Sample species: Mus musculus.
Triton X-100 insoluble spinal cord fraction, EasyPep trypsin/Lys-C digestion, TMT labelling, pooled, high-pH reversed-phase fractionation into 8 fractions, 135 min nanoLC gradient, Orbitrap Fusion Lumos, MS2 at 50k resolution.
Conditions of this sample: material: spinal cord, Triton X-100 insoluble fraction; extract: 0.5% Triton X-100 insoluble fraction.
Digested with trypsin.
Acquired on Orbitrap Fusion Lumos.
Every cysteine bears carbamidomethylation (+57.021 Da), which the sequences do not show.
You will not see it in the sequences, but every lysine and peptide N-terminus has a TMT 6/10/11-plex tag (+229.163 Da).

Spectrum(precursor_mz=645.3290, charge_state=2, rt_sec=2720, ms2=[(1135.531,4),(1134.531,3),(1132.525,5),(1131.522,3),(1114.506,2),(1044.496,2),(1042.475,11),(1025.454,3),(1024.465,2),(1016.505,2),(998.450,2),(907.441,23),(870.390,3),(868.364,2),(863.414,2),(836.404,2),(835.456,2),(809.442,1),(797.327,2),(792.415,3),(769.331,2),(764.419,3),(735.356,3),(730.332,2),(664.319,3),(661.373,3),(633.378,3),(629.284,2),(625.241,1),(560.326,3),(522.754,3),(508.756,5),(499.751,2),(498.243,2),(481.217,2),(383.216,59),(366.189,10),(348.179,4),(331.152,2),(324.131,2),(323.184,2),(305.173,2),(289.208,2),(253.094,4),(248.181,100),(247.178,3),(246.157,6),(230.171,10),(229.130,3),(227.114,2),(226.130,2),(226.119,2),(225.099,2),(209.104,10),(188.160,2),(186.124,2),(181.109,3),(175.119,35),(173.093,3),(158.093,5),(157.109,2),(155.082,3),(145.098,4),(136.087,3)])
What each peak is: 175.12 [y1 +R] | 246.16 [y2 +A] | 383.22 [y3 +H] | 498.24 [y4 +D] | 629.28 [y5 +M] | 730.33 [y6 +T] | 560.33 [b4] | 661.37 [b5 +T] | 792.42 [b6 +M] | 907.44 [b7 +D] | 1044.50 [b8 +H] | 522.75 [b8^2] | 157.11 [y1-18] | 158.09 [y1-17] | 229.13 [y2-17] | 366.19 [y3-17] | 481.22 [y4-17] | 870.39 [y8-18] | 633.38 [a5] | 764.42 [a6] | 1016.51 [a8] | 145.10 [TA-28 internal] | 155.08 [TA-18 internal] | 173.09 [TA internal] | 181.11 [HA-28 internal] | 209.10 [HA internal] | 225.10 [DH-28 internal] | 253.09 [DH internal] | 324.13 [DHA internal] | 230.17 [whole tag]
ID: ATASTMDHAR - 99%
Modifications: only the fixed ones; Chemical formula: C49[13C]4H89N16[15N]O18S; Precursor mass error: +2.9 ppm; Backbone bonds with an ion: 6 of 9; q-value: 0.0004; Source protein: Myelin basic protein (Mbp, P04370); Protein's organism: Mus musculus